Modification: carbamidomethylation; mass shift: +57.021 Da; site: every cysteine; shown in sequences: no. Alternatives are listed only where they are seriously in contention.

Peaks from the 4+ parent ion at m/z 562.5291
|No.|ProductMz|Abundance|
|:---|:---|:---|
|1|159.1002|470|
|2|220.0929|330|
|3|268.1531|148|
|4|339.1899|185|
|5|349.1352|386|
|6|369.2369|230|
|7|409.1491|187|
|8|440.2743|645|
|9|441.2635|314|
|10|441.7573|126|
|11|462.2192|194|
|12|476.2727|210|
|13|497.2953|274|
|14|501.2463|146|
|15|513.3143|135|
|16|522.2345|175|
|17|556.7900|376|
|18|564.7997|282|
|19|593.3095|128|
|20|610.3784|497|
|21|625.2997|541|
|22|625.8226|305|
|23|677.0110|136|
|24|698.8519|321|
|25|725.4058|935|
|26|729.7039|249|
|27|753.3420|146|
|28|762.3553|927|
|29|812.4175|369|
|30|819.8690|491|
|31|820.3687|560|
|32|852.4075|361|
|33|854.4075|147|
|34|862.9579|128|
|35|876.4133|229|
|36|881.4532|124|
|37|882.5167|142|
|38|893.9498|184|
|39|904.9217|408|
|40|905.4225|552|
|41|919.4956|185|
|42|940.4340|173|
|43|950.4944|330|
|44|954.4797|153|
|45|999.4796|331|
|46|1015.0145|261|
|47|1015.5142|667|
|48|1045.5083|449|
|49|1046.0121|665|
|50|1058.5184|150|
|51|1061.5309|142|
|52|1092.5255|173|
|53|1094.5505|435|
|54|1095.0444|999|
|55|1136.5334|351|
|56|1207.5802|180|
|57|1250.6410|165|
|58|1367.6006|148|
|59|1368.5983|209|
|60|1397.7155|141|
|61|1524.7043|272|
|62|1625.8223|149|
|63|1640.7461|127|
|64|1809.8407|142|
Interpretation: DSELYQVFHACRDIGAIPR [very high]
Formula: C98H151N29O30S; Precursor mass error: -1.3 ppm; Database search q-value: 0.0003; Organism: Mus musculus; Stretches of unproven order: D1-S2, I17-P18
Assigned peaks: 159.1002 = z1, 220.0929 = c2, 349.1352 = c3, 369.2369 = z3, 440.2743 = z4, 462.2192 = c4, 497.2953 = z5, 513.3143 = y5, 556.7900 = z10²⁺, 610.3784 = z6, 677.0110 = z17³⁺, 698.8519 = z12²⁺, 725.4058 = z7, 753.3420 = c6, 762.3553 = c12²⁺, 812.4175 = z14²⁺, 819.8690 = c13²⁺, 820.3687 = c13²⁺ isotope, 852.4075 = c7, 876.4133 = c14²⁺, 882.5167 = z8+H, 893.9498 = z15²⁺, 904.9217 = c15²⁺, 905.4225 = c15²⁺ isotope, 940.4340 = c16²⁺, 950.4944 = z16²⁺, 999.4796 = c8, 1015.0145 = z17²⁺, 1045.5083 = c18²⁺, 1046.0121 = c18²⁺ isotope, 1136.5334 = c9, 1207.5802 = c10, 1250.6410 = z11+H, 1367.6006 = c11, 1368.5983 = c11 isotope, 1397.7155 = z12+H

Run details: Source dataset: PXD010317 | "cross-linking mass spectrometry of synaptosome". The sample was prepared from Mus musculus. Conditions of this sample: run type: fraction series; strain: C57BL/6; material: hippocampus; extract: synaptosome fraction; treatment: DSSO cross-linking; fraction: SCX fraction 17. The protease here was trypsin. Acquisition details: instrument LTQ Orbitrap Elite, fragmentation ETD.